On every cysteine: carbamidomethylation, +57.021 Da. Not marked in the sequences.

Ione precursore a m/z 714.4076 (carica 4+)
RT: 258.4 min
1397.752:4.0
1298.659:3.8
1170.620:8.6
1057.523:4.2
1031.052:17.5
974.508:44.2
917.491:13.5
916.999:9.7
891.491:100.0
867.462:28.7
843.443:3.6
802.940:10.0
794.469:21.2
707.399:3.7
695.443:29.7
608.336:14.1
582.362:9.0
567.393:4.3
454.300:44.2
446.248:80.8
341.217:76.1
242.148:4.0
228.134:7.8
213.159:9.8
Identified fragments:
  608.336 y5
  891.491 y8
  446.248 y8++
  802.940 y14++
  867.462 y15++
  916.999 y16++
  974.508 y17++
  1031.052 y18++
  213.159 b2
  341.217 b3
  454.300 b4
  695.443 b7
  228.134 int. VQ
  242.148 int. QI
Best hit: IVQIIGAVIDVEFPRDVVPSVYNALK
Probability correct: 98%
Other contenders: n/a
Bonds covered: 11 of 25; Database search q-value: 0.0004; Source protein: ATP synthase subunit beta (atpD, Q88BX4); Residues: 6-31

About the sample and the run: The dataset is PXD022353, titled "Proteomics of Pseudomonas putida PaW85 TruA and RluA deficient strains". The biological material was derived from Pseudomonas putida KT2440. Sample conditions: strain: PaW85 (KT2440 isogenic); material: whole cells; genotype: wild type; medium: M9 glucose + casamino acids; time: mid-log phase. Proteins were cut into peptides with trypsin. Instrument used: LTQ Orbitrap XL.